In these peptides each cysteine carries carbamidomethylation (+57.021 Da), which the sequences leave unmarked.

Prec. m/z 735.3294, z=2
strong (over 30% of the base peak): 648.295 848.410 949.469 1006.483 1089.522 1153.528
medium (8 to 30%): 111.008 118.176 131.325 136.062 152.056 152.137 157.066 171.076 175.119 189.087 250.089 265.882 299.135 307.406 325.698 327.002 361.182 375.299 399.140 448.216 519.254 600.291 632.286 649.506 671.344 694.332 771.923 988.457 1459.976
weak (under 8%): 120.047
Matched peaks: 175.119 y1; 361.182 y3; 448.216 y4; 519.254 y5; 648.295 y6; 848.410 y8; 949.469 y9; 1006.483 y10; 1153.528 y11; 189.087 b2; 1089.522 y11-CH4SO; 632.286 y12-H2O 2+; 171.076 b2-H2O; 299.135 b3-H2O
Best hit: TSQM[Oxidation]GTLSEASGER [98%]
Precursor mass error: -1.5 ppm
Share of listed intensity explained: 65%
Cleavages seen: 10 of 13
Order not shown by the fragments: T1-S2, L7-S8, G12-E13

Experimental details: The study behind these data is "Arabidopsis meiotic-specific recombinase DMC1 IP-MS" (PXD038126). Sample from Arabidopsis thaliana. The study searched for regulators of the meiotic recombinase DMC1 stability in Arabidopsis by anti-FLAG immunoprecipitation-mass spectrometry of DMC1-FLAG transgenic plants, with empty-vector (FLAG) plants used to remove background interactors. Candidate interactors were analysed for GO enrichment and DMC1 ubiquitination sites were mapped. Recorded for this sample: treatment: anti-FLAG immunoprecipitation. Digest: trypsin. These are HCD spectra acquired on Orbitrap Fusion Lumos.